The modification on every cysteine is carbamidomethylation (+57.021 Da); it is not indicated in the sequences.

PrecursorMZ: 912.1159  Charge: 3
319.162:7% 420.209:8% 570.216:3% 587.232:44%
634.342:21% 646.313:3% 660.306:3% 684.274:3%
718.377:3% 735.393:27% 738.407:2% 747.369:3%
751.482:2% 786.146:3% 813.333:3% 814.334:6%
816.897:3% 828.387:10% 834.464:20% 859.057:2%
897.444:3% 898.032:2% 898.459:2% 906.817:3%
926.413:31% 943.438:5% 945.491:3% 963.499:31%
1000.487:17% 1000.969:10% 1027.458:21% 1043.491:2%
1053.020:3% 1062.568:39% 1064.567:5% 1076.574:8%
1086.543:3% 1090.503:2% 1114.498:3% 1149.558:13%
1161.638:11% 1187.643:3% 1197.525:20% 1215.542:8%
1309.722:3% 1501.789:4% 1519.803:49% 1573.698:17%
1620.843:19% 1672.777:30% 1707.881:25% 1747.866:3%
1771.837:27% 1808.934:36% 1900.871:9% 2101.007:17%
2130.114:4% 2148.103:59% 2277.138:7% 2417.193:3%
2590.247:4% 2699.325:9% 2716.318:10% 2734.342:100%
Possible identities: {"AEEQEPELTSTPNFVVEVTK[+86.0368]TDGK": "fairly high"}
Elemental formula: C118H188N28O46; Calculated monoisotopic mass: 2733.3233 Da; Intensity explained: 83%; Bonds covered: 16 of 23; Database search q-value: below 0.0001; Protein: Complement component 1 Q subcomponent-binding protein, mitochondrial (C1qbp, Q8R5L1); Position in protein: 153-176; Species: Mus musculus
Annotation:
  2734.342 precursor
  2148.103 y19
  1519.803 y13
  587.232 b5
  1062.568 y9
  1808.934 y16
  963.499 y8
  926.413 b8
  1672.777 b15
  1771.837 b16
  735.393 y6
  1707.881 y15
  1027.458 b9
  634.342 y5
  1197.525 b11-H2O
  834.464 y7
  1620.843 y14
  2101.007 b19
  1573.698 b14
  1149.558 b20-NH3++
  1161.638 y10
  1900.871 b17
  1215.542 b11
  420.209 y4
  2277.138 y20
  319.162 y3
  2130.114 y19-H2O
  1501.789 y13-H2O
  945.491 y8-H2O
  1114.498 b10
  813.333 b7
  684.274 b6

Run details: Species of origin: Mus musculus. Experimental condition: material: kidney. The digesting enzyme was trypsin. MS instrument: timsTOF Pro. Where isotope peaks gave a fragment's charge, it was converted to its singly charged m/z.